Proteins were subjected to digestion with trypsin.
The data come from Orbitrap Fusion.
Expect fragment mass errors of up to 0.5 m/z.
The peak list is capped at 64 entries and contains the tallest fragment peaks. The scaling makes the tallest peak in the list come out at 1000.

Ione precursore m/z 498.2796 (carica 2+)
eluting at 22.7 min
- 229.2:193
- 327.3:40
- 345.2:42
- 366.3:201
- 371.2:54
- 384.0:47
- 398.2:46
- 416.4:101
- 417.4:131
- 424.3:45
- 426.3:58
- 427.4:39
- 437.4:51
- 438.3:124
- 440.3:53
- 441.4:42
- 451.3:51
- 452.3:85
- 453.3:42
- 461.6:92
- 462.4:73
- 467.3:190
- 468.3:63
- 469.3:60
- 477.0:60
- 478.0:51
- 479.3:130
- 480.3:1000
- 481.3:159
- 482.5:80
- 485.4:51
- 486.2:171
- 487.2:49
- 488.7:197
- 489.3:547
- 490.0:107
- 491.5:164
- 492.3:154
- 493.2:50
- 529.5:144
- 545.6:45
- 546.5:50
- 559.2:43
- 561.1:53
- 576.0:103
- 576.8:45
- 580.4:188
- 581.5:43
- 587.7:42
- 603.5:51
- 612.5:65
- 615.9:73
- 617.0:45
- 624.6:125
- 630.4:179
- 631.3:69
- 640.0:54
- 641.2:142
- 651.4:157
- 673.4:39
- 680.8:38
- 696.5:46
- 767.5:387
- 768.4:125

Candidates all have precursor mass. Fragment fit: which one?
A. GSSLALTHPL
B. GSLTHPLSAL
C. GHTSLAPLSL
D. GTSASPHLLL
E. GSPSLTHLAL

Answer: A
In terms of matched b and y ions, the counts are 13 for A, 2 for B, 1 for C, 1 for D and 4 for E.

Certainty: very high
Labelled peaks:
- 229.2: y2+
- 366.3: y3+
- 467.3: y4+
- 580.4: y5+
- 651.4: y6+
- 345.2: b4+
- 416.4: b5+
- 529.5: b6+
- 630.4: b7+
- 767.5: b8+
- 327.3: b4-H2O+
- 398.2: b5-H2O+
- 612.5: b7-H2O+
- 489.3: p-H2O++
- 468.3: y4+ M+1
- 581.5: y5+ M+1
- 631.3: b7+ M+1
- 768.4: b8+ M+1